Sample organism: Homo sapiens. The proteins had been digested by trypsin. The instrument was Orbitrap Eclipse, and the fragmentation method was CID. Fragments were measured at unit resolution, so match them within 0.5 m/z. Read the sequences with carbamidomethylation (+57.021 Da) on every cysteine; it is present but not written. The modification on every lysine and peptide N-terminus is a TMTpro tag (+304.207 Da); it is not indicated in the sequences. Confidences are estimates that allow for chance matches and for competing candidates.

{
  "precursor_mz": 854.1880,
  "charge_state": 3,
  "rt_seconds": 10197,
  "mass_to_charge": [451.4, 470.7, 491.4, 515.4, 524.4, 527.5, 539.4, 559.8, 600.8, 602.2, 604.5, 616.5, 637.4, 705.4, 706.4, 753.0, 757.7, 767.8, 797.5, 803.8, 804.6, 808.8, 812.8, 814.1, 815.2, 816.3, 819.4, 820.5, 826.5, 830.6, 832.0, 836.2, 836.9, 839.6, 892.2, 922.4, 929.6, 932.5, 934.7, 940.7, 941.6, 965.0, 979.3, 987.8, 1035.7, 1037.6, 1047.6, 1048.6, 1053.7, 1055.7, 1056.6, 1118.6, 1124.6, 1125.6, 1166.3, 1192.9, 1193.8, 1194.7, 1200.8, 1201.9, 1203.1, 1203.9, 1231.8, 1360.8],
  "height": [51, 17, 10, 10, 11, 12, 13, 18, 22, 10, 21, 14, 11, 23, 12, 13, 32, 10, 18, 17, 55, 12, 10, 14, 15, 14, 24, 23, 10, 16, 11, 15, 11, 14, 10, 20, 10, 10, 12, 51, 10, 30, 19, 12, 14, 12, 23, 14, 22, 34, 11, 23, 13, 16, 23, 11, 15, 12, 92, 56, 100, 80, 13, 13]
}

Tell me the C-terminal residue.
Lysine, i.e. K.

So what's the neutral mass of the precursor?
By the relation M = (m/z − 1.00728) × 3, M is 2559.542 Da.

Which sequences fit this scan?
SVLTGGLDALEFIGKK
Match confidence: 0.99

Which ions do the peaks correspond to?
mz,ion
451.4,y1
491.4,b2
524.4,b8(2+)
527.5,y4(2+)
559.8,b9(2+)
604.5,b3
616.5,b10(2+)
705.4,b4
706.4,b4 isotope
757.7,y8(2+)
815.2,y9(2+)
819.4,b6
830.6,b14-18(2+)
839.6,b14(2+)
932.5,b7
940.7,y3
941.6,y3 isotope
979.3,y13(2+)
1035.7,y14(2+) or y4-18
1047.6,b8
1048.6,b8 isotope
1053.7,y4
1055.7,b15(2+)
1118.6,b9
1200.8,y5
1201.9,y5 isotope
1231.8,b10
1360.8,b11

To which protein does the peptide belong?
Protein NOXP20 (FAM114A1, Q8IWE2), residues 222 to 237.

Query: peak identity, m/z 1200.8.
m/z 1200.8, ion y5, the last 5 residues (FIGKK), charge 1+.

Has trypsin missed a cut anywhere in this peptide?
1 missed: after K15.